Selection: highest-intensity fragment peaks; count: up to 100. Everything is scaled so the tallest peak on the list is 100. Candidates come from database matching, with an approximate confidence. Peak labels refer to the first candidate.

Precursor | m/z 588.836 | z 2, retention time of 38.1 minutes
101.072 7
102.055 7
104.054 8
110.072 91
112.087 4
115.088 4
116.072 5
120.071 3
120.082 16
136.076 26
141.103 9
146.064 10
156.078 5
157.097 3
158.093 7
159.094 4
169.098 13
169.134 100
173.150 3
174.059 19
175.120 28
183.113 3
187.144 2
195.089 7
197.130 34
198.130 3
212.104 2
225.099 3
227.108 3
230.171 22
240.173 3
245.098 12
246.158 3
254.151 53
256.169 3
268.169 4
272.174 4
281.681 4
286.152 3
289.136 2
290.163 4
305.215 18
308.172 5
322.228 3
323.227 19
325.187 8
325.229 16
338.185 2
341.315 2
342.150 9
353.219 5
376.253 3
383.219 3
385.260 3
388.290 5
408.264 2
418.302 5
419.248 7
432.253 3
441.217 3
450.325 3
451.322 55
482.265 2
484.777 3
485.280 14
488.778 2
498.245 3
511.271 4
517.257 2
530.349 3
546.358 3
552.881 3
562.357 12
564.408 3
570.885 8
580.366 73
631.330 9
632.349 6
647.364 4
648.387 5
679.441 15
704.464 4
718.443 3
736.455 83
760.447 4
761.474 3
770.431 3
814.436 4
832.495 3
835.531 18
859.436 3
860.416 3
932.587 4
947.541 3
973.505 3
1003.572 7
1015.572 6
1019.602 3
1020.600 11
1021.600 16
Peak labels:
736.455 y_4
580.366 y_2
451.322 y_1
254.151 int PVG
174.059 b_1
835.531 y_5
305.215 intact tag
679.441 y_3
245.098 b_2
562.357 y_2-H2O
146.064 a_1
342.150 b_3
104.054 imm. M
325.187 int APVG
102.055 imm. E
353.219 int PVGV
268.169 int APV
932.587 y_6
441.217 b_4
718.443 y_4-H2O
498.245 b_5
256.169 int VGV
482.265 int PVGVE
Rank 1: (ac)-MAPVGVEK(tmtpro)
Conf.: 99%
Cleavages seen: 7 of 7
Protein match: Cytoplasmic dynein 1 light intermediate chain 2 (Dync1li2, Q6PDL0)
Organism: Mus musculus
Precursor neutral mass: 1175.657 Da

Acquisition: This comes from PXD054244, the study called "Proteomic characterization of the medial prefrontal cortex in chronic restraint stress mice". The sample comes from Mus musculus. Sample details: material: medial prefrontal cortex. The digesting enzyme was trypsin. The spectra were recorded on Orbitrap Fusion Lumos.